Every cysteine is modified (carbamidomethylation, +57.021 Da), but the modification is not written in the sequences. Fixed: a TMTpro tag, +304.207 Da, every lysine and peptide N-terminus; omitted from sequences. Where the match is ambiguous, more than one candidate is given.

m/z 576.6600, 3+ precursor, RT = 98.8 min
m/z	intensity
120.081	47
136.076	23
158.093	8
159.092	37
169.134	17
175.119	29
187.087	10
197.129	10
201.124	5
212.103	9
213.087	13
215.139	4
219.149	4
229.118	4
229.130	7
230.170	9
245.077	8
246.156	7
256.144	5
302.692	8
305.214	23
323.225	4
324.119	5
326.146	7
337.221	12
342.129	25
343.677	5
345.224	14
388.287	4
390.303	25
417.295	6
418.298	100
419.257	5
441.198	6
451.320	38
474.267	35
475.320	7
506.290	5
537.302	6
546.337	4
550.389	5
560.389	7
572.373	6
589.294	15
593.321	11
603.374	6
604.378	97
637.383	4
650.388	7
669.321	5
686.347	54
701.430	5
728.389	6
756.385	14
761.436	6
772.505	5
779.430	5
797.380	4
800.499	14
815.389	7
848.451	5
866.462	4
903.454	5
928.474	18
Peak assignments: 175.119: y1; 246.156: y2; 345.224: y3; 474.267: y4; 589.294: y5; 686.347: y6; 343.677: y6^2; 815.389: y7; 928.474: y8; 418.298: b1; 604.378: b2; 701.430: b3; 800.499: b4; 158.093: y1-NH3; 229.130: y2-NH3; 669.321: y6-NH3; 797.380: y7-H2O; 390.303: a1; 772.505: a4; 169.134: int. PV-CO; 197.129: int. PV; 201.124: int. EV-CO; 213.087: int. PD; 229.118: int. EV; 245.077: int. DE; 324.119: int. EPD-H2O; 342.129: int. EPD; 441.198: int. PDEV; 159.092: W immonium; 305.214: cleaved tag
Peptide matches:
#1 LWPVLEPDEVAR (prob. 99%)
Monoisotopic mass: 1726.9579 Da | Error: +0.2 ppm | Explained intensity: 66% | Cleavages seen: 11 of 11 | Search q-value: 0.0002 | Source protein: 17-beta-hydroxysteroid dehydrogenase 13 (Hsd17b13, Q5M875)

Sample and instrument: Species: Rattus norvegicus. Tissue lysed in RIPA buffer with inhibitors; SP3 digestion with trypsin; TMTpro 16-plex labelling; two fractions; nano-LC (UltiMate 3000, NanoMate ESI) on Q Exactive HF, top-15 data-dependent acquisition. Protease used: trypsin. Mass spectrometer: Q Exactive HF. Fragmentation method: HCD.